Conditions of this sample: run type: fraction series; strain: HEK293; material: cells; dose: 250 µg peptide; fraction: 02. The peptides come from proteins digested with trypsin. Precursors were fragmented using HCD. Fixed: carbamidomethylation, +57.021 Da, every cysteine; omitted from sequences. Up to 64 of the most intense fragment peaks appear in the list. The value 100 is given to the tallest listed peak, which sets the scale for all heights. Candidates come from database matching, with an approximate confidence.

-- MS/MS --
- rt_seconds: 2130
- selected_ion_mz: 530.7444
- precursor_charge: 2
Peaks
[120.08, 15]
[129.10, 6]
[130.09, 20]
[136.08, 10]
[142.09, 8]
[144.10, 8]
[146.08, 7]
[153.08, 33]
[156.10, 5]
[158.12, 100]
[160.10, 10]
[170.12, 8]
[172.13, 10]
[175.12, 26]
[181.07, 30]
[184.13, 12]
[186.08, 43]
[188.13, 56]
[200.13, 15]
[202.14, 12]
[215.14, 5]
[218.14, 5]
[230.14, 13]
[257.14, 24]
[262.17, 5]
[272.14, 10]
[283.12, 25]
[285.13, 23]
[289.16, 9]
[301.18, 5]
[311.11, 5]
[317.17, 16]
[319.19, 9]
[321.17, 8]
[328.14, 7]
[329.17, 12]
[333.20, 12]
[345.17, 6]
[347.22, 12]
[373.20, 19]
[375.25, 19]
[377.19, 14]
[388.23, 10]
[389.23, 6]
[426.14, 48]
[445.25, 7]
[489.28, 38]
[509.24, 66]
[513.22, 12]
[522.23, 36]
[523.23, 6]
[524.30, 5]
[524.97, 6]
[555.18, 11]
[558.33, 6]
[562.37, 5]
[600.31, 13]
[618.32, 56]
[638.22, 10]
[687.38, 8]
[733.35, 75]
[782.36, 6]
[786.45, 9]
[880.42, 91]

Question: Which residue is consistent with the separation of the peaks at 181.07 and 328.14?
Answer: The gap amounts to 147.07; the matching residue is phenylalanine (F) at residue mass 147.07.

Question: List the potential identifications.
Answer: [+43.0058]-HFDETVNR - very high

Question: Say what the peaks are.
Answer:
120.08  immonium F
153.08  a1
175.12  y1
181.07  b1
272.14  y2-NH3
289.16  y2
328.14  b2
388.23  y3
489.28  y4
522.23  precursor-NH3 2+
600.31  y5-H2O
618.32  y5
733.35  y6
880.42  y7

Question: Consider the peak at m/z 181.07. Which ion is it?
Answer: m/z 181.07 is due to b1, that is, the first residue (H), charge 1+.

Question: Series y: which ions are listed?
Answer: y1, y2, y3, y4, y5, y6 and y7.